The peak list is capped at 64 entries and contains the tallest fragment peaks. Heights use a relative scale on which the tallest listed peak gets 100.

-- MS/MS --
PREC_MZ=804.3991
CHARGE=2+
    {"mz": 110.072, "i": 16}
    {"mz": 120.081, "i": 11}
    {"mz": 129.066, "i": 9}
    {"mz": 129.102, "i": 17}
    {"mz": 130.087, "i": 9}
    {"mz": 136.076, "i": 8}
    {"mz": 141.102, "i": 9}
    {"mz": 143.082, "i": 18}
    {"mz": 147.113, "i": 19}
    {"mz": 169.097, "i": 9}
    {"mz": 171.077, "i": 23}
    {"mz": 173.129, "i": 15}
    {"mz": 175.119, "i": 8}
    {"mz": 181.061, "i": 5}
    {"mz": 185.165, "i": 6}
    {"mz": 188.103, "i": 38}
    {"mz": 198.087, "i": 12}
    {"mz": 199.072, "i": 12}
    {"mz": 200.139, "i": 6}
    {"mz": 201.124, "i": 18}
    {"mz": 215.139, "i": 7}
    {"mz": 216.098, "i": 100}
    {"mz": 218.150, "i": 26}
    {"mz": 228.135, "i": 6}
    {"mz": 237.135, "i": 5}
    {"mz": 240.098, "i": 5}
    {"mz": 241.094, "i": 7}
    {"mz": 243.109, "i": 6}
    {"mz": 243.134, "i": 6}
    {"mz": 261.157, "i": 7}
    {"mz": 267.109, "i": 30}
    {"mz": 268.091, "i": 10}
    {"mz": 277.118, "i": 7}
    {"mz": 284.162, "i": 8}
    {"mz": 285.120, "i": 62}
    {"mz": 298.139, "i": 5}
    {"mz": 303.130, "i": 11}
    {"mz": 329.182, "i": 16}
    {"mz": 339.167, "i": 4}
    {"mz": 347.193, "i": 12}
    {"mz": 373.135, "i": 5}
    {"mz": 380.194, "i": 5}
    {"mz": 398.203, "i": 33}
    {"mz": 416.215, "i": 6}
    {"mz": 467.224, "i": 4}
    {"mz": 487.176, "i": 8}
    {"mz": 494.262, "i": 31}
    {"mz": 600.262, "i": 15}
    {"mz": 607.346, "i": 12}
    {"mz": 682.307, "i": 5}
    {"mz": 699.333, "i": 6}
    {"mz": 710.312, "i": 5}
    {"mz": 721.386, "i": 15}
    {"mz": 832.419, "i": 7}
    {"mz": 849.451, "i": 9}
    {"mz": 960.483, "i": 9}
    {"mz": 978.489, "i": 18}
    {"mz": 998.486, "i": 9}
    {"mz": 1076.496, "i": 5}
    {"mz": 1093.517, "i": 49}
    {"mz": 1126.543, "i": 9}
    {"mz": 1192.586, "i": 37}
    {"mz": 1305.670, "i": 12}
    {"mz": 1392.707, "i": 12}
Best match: NTSLVDEQNLFEAK
Match confidence: 0.99
Calculated mass: 1606.7839 Da
Bonds covered: 12 of 13
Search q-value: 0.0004
Observed mass: 1606.784 Da
Order taken from the database: N1-T2
Interpreted peaks:
ion	m/z
immonium F	120.081
y1-H2O	129.102
y1-NH3	130.087
y1	147.113
a2	188.103
b2-H2O	198.087
b2-NH3	199.072
y2-H2O	200.139
y2-NH3	201.124
b2	216.098
y2	218.150
int. NL	228.135
int. QN	243.109
int. FE	277.118
b3-H2O	285.120
b3	303.130
y3-H2O	329.182
y3	347.193
int. DEQ	373.135
b4-H2O	398.203
b4	416.215
int. DEQN	487.176
y4	494.262
y5	607.346
y6	721.386
y7-NH3	832.419
y7	849.451
y8-H2O	960.483
y8	978.489
y9-NH3	1076.496
y9	1093.517
y10	1192.586
y11	1305.670
y12	1392.707

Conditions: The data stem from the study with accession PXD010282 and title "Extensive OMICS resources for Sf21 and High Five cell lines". The study's record names Spodoptera frugiperda and Trichoplusia ni. Sample conditions: strain: Sf21; material: cells; extract: tryptic peptides, high pH reversed-phase prefractionated; method: MaxQuant Andromeda peak list, HCD FTMS. For digestion, trypsin was used. Fragments with a clear isotope pattern were recalculated as singly charged ions.